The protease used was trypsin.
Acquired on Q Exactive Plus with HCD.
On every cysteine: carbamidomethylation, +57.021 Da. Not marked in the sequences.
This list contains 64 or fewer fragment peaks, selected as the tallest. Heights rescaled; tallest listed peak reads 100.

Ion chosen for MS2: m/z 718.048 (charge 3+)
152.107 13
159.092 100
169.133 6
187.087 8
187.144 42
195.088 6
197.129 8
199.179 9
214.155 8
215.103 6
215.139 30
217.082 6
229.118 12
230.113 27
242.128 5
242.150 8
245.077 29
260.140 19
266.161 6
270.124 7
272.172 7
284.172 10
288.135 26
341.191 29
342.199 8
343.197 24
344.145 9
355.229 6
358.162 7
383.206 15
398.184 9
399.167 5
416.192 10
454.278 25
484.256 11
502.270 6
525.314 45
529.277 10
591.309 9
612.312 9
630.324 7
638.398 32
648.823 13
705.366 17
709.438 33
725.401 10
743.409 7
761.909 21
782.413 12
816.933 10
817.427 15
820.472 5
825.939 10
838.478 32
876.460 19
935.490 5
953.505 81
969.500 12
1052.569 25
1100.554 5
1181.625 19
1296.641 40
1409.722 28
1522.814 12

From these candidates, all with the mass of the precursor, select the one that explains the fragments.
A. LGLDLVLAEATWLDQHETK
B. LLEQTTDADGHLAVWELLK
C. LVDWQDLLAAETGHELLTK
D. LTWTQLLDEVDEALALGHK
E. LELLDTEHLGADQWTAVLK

Pick D, LTWTQLLDEVDEALALGHK.

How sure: firm
Annotated peaks: 284.172 = y2, 341.191 = y3, 454.278 = y4, 525.314 = y5, 638.398 = y6, 709.438 = y7, 838.478 = y8, 953.505 = y9, 1052.569 = y10, 1181.625 = y11, 591.309 = y11++, 1296.641 = y12, 648.823 = y12++, 1409.722 = y13, 705.366 = y13++, 1522.814 = y14, 761.909 = y14++, 825.939 = y15++, 876.460 = y16++, 969.500 = y17++, 215.139 = b2, 502.270 = b4, 630.324 = b5, 743.409 = b6, 1100.554 = b9, 266.161 = y2-H2O, 820.472 = y8-H2O, 935.490 = y9-H2O, 816.933 = y15-H2O++, 817.427 = y15-NH3++, 197.129 = b2-H2O, 383.206 = b3-H2O, 484.256 = b4-H2O, 612.312 = b5-H2O, 725.401 = b6-H2O, 187.144 = a2, 195.088 = internal GH, 214.155 = internal QL-CO, 215.103 = internal VD, 217.082 = internal DE-CO, 229.118 = internal LD, 230.113 = internal TQ, 242.150 = internal QL, 245.077 = internal DE, 260.140 = internal TW-CO, 270.124 = internal TW-H2O, 288.135 = internal TW, 342.199 = internal LLD, 343.197 = internal TQL, 344.145 = internal DEV, 358.162 = internal LDE, 398.184 = internal WTQ-H2O, 416.192 = internal WTQ, 529.277 = internal WTQL, 159.092 = immonium W